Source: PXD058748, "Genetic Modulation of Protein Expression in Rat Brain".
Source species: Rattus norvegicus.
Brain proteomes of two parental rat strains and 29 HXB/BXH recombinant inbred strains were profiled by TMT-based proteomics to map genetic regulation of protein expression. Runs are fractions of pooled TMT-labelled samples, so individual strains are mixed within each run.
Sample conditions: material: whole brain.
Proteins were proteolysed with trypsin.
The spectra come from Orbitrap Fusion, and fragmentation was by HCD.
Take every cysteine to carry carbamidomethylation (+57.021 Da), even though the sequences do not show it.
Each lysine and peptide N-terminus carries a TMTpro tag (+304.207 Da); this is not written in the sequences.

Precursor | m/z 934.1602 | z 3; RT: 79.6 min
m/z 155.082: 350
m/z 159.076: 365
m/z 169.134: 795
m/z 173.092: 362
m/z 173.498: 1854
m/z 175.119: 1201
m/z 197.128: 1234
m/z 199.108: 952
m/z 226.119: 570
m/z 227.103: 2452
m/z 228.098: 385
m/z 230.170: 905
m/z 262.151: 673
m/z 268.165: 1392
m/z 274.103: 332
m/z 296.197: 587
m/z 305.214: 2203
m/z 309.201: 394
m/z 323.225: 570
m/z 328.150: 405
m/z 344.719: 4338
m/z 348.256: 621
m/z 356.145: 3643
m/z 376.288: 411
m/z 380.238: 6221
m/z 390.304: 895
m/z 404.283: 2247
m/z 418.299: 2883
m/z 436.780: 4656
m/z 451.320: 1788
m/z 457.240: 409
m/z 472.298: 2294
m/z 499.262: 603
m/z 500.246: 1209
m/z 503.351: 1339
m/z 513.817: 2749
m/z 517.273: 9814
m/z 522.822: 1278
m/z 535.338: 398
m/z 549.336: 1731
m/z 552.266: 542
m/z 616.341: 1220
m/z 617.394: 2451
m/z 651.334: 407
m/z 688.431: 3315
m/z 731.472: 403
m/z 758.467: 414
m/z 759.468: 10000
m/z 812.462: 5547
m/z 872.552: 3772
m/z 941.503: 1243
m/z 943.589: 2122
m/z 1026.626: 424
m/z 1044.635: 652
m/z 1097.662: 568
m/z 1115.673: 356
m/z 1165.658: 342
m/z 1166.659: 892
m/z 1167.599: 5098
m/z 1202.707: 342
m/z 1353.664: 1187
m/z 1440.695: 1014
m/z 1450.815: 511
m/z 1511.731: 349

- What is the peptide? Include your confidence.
  VVNAAIATASSASGEPEEPVVPSASR (secure)

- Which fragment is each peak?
  155.082 -> internal AT-H2O | 159.076 -> internal AS | 169.134 -> internal PV-CO | 173.092 -> internal AT | 175.119 -> y(1) | 197.128 -> internal PV | 199.108 -> internal EP-CO | 227.103 -> internal EP | 262.151 -> y(2) | 274.103 -> internal SGE | 296.197 -> internal PVV | 305.214 -> whole tag | 356.145 -> internal EPE | 376.288 -> a(1) | 404.283 -> b(1) | 499.262 -> y(5)-H2O | 500.246 -> y(5)-NH3 | 503.351 -> b(2) | 517.273 -> y(5) | 552.266 -> internal PEEPV | 616.341 -> y(6) | 617.394 -> b(3) | 651.334 -> internal PEEPVV | 688.431 -> b(4) | 731.472 -> a(5) | 759.468 -> b(5) | 812.462 -> y(8) | 872.552 -> b(6) | 941.503 -> y(9) | 943.589 -> b(7) | 1026.626 -> b(8)-H2O | 1044.635 -> b(8) | 1097.662 -> b(9)-H2O | 1115.673 -> b(9) | 1167.599 -> y(11) | 1202.707 -> b(10) | 1353.664 -> y(13) | 1440.695 -> y(14) | 1511.731 -> y(15)

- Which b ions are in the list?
  b1, b2, b3, b4, b5, b6, b7, b8, b9 and b10.

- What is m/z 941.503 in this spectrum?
  m/z: 941.503 | Ion: y(9) | Description: the last 9 residues (EPVVPSASR), charge 1+

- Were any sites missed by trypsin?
  Zero missed sites.